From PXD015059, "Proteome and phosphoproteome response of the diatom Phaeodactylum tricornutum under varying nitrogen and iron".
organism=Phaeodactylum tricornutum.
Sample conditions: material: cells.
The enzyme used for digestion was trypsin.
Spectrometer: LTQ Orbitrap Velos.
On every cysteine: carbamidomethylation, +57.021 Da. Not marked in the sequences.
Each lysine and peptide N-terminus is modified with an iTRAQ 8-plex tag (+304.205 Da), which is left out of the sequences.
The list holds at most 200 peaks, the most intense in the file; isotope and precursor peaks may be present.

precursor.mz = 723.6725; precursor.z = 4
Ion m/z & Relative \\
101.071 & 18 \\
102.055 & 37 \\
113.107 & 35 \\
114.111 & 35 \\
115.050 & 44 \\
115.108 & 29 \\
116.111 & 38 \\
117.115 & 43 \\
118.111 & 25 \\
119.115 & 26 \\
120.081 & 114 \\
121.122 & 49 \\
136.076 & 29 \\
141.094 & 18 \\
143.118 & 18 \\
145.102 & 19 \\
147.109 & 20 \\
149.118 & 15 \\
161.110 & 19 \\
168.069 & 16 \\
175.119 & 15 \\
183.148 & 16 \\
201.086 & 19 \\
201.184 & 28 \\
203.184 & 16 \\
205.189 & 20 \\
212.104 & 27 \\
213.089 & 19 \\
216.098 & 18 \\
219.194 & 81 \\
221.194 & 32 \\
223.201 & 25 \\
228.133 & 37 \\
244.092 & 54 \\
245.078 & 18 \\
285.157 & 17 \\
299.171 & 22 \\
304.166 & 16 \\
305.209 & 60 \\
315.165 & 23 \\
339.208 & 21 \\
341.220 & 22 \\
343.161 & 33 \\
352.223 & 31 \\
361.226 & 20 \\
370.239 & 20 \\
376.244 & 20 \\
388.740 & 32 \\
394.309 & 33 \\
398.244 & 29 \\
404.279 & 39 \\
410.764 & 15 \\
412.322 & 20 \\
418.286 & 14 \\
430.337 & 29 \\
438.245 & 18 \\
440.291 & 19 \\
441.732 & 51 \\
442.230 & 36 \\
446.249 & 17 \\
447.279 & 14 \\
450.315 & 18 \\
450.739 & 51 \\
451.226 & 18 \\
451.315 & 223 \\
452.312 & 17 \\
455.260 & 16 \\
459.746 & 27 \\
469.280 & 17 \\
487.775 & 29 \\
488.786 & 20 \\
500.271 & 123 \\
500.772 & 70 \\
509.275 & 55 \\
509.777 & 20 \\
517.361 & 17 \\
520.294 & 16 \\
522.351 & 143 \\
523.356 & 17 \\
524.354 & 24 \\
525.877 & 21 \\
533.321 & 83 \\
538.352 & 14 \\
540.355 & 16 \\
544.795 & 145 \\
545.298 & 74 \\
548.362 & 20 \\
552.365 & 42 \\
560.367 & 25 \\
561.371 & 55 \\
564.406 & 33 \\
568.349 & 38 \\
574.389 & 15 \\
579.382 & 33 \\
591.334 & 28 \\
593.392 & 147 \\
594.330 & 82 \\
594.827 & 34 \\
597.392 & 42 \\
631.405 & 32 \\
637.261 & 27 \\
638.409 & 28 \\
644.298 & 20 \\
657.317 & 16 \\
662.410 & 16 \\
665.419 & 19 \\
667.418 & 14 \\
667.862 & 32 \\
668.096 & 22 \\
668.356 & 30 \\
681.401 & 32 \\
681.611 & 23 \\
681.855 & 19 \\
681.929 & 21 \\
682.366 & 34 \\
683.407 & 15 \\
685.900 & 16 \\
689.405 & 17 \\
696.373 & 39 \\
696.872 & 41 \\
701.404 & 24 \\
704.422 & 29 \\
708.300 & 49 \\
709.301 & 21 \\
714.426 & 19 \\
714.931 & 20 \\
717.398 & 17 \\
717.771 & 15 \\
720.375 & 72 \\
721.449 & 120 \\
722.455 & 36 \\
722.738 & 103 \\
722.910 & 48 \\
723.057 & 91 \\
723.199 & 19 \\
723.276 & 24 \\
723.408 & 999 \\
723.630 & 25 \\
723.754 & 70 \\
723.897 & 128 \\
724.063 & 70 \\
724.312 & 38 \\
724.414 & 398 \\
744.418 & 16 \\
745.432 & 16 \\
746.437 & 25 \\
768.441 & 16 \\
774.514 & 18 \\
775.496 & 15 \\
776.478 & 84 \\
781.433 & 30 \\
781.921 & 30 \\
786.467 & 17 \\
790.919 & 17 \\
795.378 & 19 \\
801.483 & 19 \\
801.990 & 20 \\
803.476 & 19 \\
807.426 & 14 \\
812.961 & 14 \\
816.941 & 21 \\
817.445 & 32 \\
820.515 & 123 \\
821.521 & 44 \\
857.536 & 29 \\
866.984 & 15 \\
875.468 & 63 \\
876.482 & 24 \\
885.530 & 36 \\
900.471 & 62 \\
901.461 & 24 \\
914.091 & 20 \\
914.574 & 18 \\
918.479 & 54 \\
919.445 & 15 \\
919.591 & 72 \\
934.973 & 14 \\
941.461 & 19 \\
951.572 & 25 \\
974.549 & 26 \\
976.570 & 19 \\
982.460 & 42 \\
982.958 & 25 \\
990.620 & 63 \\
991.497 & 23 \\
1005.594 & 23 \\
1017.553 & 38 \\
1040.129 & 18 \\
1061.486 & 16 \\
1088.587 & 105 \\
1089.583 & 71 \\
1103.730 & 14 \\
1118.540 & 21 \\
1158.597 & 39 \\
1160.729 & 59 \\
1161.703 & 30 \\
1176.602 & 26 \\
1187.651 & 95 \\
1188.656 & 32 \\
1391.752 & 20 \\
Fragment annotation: Imm-Q at 101.071, Imm-E at 102.055, reporter at 113.107, reporter at 114.111, reporter at 115.108, reporter at 116.111, reporter at 117.115, reporter at 118.111, reporter at 119.115, reporter at 121.122, internal-GLG at 228.133, internal-GAVG at 285.157, internal-VQA at 299.171, internal-VFG at 304.166, cleaved tag at 305.209, y(4)++ at 361.226, b(1) at 404.279, y(5)++ at 410.764, y(1) at 451.315, y(2) at 522.351, y(2) isotope at 523.356, b(2) at 533.321, y(8)++ at 552.365, y(3) at 593.392, y(4)-NH3 at 704.422, y(4) at 721.449, y(4) isotope at 722.455, b(4) at 744.418, y(5)-NH3 at 803.476, y(5) at 820.515, y(5) isotope at 821.521, b(6)-H2O at 900.471, b(6)-NH3 at 901.461, b(6) at 918.479, y(6) at 919.591, y(7) at 990.620, b(7) at 1017.553, b(8) at 1088.587, b(8) isotope at 1089.583, y(9) at 1160.729, b(9) at 1187.651, b(9) isotope at 1188.656, b(11) at 1391.752
Best match: VEPNSSVAVFGLGAVGLAVVQAAK
Assignment confidence: 99%
Not ruled out: none close
Formula: C117[13C]14H219N33[15N]2O37
Calculated mass: 2890.6742 Da
Precursor mass error: -4.6 ppm
Cleavages seen: 17 of 23
Species: Phaeodactylum tricornutum
Measured neutral mass: 2890.661 Da
Residues whose order the peaks leave open: P3-N4, F10-G11, L12-V15